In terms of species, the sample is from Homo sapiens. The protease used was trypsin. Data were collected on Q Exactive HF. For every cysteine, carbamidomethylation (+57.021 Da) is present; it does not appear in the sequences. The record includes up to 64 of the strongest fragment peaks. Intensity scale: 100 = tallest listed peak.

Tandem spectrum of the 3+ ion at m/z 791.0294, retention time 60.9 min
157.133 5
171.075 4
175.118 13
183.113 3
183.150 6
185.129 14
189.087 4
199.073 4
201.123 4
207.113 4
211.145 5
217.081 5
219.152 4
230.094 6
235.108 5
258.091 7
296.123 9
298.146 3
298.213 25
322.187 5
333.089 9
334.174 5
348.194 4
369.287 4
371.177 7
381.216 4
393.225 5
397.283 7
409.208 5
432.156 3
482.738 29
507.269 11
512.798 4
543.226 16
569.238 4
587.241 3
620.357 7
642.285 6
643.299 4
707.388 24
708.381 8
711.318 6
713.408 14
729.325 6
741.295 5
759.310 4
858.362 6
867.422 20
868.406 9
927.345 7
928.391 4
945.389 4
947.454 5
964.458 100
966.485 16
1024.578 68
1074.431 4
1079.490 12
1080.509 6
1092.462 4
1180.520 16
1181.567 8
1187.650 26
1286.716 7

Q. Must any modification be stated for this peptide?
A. Modifications to report: none.

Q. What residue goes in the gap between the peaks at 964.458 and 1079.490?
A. A difference of 115.032 is observed; it matches aspartate (D), residue mass 115.027.

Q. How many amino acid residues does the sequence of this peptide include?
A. Its length is 21 residues.

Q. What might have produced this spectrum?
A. ESPLCGDVSFVTDPCSLNAFR (confident, 99%)

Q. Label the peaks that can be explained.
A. y1 (175.118), internal VT-H2O (183.113), internal PL-CO (183.150), a2 (189.087), b2-H2O (199.073), internal VT (201.123), internal SF-CO (207.113), internal PL (211.145), b2 (217.081), internal PC-CO (230.094), internal SF (235.108), internal PC (258.091), b3-H2O (296.123), y2 (322.187), internal VSF (334.174), internal FVT (348.194), internal PLC (371.177), y3 (393.225), b4-H2O (409.208), internal CGDV (432.156), y8²⁺ (482.738), y4 (507.269), b5-H2O (569.238), b5 (587.241), y5 (620.357), internal PLCGDV (642.285), y6 (707.388), b7-H2O (741.295), b7 (759.310), b8 (858.362), y7 (867.422), b9 (945.389), y8-NH3 (947.454), y8 (964.458), y9 (1079.490), b10 (1092.462), y10 (1180.520)

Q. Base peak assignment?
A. At m/z 964.458 the ion is y8, which denotes the last 8 residues (PCSLNAFR), charge 1+.

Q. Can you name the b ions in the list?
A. b2, b5, b7, b8, b9 and b10.